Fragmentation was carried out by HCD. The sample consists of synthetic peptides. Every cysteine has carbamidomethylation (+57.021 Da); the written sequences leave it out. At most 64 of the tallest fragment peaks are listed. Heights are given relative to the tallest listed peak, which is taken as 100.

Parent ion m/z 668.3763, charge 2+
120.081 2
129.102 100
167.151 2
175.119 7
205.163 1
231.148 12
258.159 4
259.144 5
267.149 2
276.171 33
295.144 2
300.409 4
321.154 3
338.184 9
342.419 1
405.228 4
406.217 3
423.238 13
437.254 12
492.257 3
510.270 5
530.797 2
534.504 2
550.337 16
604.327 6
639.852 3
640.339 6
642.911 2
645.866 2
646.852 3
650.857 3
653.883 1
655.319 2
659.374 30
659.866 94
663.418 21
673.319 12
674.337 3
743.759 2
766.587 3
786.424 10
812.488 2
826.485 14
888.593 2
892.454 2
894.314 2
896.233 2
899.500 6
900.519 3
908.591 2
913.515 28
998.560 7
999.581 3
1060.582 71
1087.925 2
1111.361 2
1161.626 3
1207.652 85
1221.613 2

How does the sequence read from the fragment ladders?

Converting the precursor at m/z 668.3763 (2+) to neutral mass gives 1334.738 Da.

Series: y; read from: C-terminus; start: water plus a proton (19.018):
y1 175.119: +156.101 = R
y2 338.184: +163.065 = Y
y3 437.254: +99.070 = V
y4 550.337: +113.083 = L/I
y5 663.418: +113.081 = L/I
y6 826.485: +163.067 = Y
y7 913.515: +87.030 = S
y8 1060.582: +147.067 = F
y9 1207.652: +147.070 = F
Gap from the last y ion to MH+: 128.09 = K

b series, read from the N-terminus, beginning at a proton (1.007):
b2 276.171: +275.164 = a gap that may be F + K (this step gives no order)
b3 423.238: +147.067 = F
b4 510.270: +87.032 = S
b6 786.424: +276.154 = a gap that may be L/I + Y (this step gives no order)
b7 899.500: +113.076 = L/I
b8 998.560: +99.060 = V
b9 1161.626: +163.066 = Y
The last b ion falls 156.11 short of MH+ minus water, which corresponds to R

This spectrum was matched to KFFSYILVYR, which has a computed mass of 1334.739 Da. Note that the steps do not separate L from I.

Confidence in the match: firm, 99%
Peak assignments: 120.081 is Imm-F, 175.119 is y1, 258.159 is b2-H2O, 259.144 is b2-NH3, 267.149 is int FF-CO, 276.171 is b2, 295.144 is int FF, 321.154 is y2-NH3, 338.184 is y2, 405.228 is b3-H2O, 406.217 is b3-NH3, 423.238 is b3, 437.254 is y3, 492.257 is b4-H2O, 510.270 is b4, 530.797 is y8(2+), 550.337 is y4, 604.327 is y9(2+), 655.319 is b5-H2O, 659.374 is p-H2O(2+), 659.866 is p-NH3(2+), 663.418 is y5, 786.424 is b6, 826.485 is y6, 899.500 is b7, 913.515 is y7, 998.560 is b8, 1060.582 is y8, 1161.626 is b9, 1207.652 is y9